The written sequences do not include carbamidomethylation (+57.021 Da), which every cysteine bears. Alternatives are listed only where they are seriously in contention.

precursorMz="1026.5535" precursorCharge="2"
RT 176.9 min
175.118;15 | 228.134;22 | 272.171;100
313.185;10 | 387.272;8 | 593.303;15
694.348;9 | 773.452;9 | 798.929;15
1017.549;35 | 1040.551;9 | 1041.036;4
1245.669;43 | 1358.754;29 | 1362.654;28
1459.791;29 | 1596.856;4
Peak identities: 175.118 [y1] | 387.272 [y3] | 773.452 [y7] | 1245.669 [y11] | 1358.754 [y12] | 1459.791 [y13] | 1596.856 [y14] | 798.929 [y14++] | 228.134 [b2] | 593.303 [b5] | 694.348 [b6] | 1017.549 [prec-H2O++]
Candidates, best first: {"VQVEHTITEEITGIDIVR": "fairly confident, 90%"}
Modified residues: none | Precursor error: +1.2 ppm | Intensity explained: 61% | Backbone bonds with an ion: 8 of 17 | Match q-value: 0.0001 | Source protein: Biotin carboxylase (pycA, Q88C36) | Neutral mass: 2051.092 Da | Residues whose order the peaks leave open: V1-Q2, V3-E4, T8-I11, T12-D15, I16-V17

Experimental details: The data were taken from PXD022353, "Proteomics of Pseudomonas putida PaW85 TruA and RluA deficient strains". Source species: Pseudomonas putida KT2440. Experimental condition: strain: PaW85 (KT2440 isogenic); material: whole cells; genotype: wild type; medium: M9 glucose + casamino acids; time: mid-log phase. Protein digestion was performed with trypsin. Tandem mass spectra were obtained on LTQ Orbitrap XL.